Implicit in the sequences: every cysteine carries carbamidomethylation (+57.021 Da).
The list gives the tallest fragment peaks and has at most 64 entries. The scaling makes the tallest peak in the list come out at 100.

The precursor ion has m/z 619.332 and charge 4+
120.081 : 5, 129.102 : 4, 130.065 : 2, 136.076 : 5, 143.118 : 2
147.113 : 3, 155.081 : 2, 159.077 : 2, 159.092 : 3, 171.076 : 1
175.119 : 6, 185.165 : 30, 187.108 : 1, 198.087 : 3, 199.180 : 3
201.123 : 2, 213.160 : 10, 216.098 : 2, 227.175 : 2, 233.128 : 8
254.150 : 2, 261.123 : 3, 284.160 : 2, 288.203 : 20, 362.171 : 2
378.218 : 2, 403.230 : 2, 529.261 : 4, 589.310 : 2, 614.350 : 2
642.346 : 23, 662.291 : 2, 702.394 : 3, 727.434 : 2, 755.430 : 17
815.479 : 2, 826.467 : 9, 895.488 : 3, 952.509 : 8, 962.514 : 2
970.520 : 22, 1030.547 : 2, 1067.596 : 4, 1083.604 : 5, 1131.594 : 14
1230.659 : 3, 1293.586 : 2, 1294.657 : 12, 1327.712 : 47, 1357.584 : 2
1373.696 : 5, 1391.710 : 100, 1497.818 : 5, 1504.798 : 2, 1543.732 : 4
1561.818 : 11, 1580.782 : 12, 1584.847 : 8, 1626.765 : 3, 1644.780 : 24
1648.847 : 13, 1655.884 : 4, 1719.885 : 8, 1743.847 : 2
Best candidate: KAEEALLASGLPYTIVRPGGM[+15.9949]ER (0.55); alternatively KAEEALLASGLPYTIVRP[+15.9949]GGMER (0.40)
Same sequence; the site is what is uncertain.
Neutral mass: 2473.299 Da
Annotation (first sequence): 136.08: imm Y; 155.08: internal PG; 159.08: internal AS; 175.12: y1; 185.17: internal IV-CO; 198.09: internal ASG-H2O; 199.18: internal LL-CO; 213.16: internal IV; 216.10: internal ASG; 227.18: internal LL; 233.13: internal PY-CO; 261.12: internal PY; 362.17: internal PYT; 378.22: b7^2; 529.26: b5; 614.35: a6; 642.35: b6; 662.29: y6; 727.43: a7; 755.43: b7; 826.47: b8; 895.49: b9-H2O; 952.51: b10-H2O; 970.52: b10; 1030.55: y9; 1067.60: y10-CH4SO; 1083.60: b11; 1131.59: y10; 1230.66: y11-CH4SO; 1294.66: y11; 1327.71: y12-CH4SO; 1373.70: y12-H2O; 1391.71: y12; 1497.82: y14-CH4SO; 1504.80: y13; 1561.82: y14; 1584.85: y15-CH4SO; 1648.85: y15; 1655.88: y16-CH4SO; 1719.89: y16

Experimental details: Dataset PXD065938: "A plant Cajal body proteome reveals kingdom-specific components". The sample under study is from Nicotiana benthamiana. Sample details: material: leaf; extract: streptavidin-enriched biotinylated proteins; treatment: biotin labelling; method: Q Exactive HF, top7; pooled peak list. The protease here was trypsin. Fragments with a clear isotope pattern were recalculated as singly charged ions.